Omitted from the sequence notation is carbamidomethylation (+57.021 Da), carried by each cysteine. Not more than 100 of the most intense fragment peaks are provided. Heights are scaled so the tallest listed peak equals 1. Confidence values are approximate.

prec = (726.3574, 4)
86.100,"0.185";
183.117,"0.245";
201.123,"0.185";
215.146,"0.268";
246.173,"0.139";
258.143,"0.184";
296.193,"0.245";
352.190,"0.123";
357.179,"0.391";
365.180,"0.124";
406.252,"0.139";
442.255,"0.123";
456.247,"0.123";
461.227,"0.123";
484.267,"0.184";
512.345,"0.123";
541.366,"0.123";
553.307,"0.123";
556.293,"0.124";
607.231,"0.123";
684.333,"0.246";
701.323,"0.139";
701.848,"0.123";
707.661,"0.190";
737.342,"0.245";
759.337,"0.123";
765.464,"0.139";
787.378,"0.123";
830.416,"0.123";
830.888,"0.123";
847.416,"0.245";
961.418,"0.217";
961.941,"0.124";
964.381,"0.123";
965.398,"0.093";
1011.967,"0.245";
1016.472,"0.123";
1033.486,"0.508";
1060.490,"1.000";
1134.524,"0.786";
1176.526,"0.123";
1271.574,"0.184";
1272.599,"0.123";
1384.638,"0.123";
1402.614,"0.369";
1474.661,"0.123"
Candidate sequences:
1) DLQVTLIPTFDSVAMHTWYAETHAR: almost certain
Modified residues: none; Formula: C131H196N34O39S; Theoretical neutral mass: 2901.4120 Da; Precursor error: -3.9 ppm; Matched intensity: 56%; Backbone bonds with an ion: 13 of 24; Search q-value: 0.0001; Protein: Microtubule-associated protein 1S (MAP1S, Q66K74); Taxon: Homo sapiens; Observed mass: 2901.400 Da; Residues whose order the peaks leave open: D1-Q3, T5-I7, F10-V13, A20-E21, T22-R25
Fragment matches:
a2+ 201.12
b3+ 357.18
b4+ 456.25
y4+ 484.27
y6+ 684.33
y12++ 737.34
b7-H2O+ 765.46
y7+ 847.42
y16++ 961.42
y17++ 1011.97
y8-NH3+ 1016.47
y8+ 1033.49
y18++ 1060.49
y9+ 1134.52
y10+ 1271.57
y11-H2O+ 1384.64
y11+ 1402.61

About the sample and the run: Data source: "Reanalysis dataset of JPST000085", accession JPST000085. Taxonomy: Homo sapiens. Recorded for this sample: strain: 585A1 induced pluripotent stem cell line; material: cells. The peptides result from digestion with trypsin. Note that the instrument was TripleTOF 5600.